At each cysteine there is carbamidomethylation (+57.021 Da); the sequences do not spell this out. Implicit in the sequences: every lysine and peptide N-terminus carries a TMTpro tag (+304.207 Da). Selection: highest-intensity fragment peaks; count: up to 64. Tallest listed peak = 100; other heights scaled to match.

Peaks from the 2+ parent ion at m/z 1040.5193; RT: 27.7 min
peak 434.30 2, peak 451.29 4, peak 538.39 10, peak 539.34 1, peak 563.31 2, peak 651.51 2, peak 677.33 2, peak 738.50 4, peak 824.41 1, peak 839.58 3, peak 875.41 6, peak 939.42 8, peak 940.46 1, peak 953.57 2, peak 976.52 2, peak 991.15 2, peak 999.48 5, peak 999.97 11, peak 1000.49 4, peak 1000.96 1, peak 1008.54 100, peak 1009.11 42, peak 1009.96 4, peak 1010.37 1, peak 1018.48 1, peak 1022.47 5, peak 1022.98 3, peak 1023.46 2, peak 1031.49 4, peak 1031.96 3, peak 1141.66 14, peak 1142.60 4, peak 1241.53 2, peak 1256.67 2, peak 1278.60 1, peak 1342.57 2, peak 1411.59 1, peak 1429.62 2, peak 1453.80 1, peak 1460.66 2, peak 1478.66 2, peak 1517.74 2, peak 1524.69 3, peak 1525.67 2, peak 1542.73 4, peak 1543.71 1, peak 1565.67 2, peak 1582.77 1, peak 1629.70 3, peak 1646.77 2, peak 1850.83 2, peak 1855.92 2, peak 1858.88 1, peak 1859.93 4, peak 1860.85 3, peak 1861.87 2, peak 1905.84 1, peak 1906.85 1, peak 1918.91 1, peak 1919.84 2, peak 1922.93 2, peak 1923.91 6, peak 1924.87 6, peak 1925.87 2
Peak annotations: 451.29 is y1 | 538.39 is y2 | 651.51 is y3 | 738.50 is y4 | 839.58 is y5 | 1141.66 is y8 | 1256.67 is y9 | 563.31 is b2 | 824.41 is b4 | 939.42 is b5 | 1241.53 is b8 | 1342.57 is b9 | 1429.62 is b10 | 1542.73 is b11 | 1022.47 is b6-H2O | 1411.59 is b10-H2O | 1524.69 is b11-H2O | 1031.49 is precursor-H2O 2+ | 539.34 is y2 M+1 | 940.46 is b5 M+1 | 1142.60 is y8 M+1 | 1543.71 is b11 M+1
Ranking:
1. EENM[+15.9949]DTSNTSISK: 0.99
Modified residues: oxidation on M4
Elemental formula: C72[13C]14H144N18[15N]4O34S
Intensity explained: 25%
Source protein: La-related protein 7 (LARP7, Q4G0J3)
Residues the ladder does not order: E1-E2, N3-M4, T6-N8

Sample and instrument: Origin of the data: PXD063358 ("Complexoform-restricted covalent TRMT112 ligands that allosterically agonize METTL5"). Material from Homo sapiens was analysed. The sample: strain: Ramos; material: cells; extract: streptavidin enrichment of probe-labelled proteins (protein-directed ABPP); method: TMT multiplex, MS3, Orbitrap; multiplexed conditions: DMSO or competitors FWG-1A, FWG-1B, FWG-2A, FWG-2B (50 µM, 3 h) followed by alkyne probes FWG-3A, FWG-3B, FWG-4A, FWG-4B (10 µM, 1 h); fraction: 04. The peptides come from proteins digested with trypsin. The technique used to fragment the peptides was CID. Fragments were measured at unit resolution, so match them within 0.5 m/z.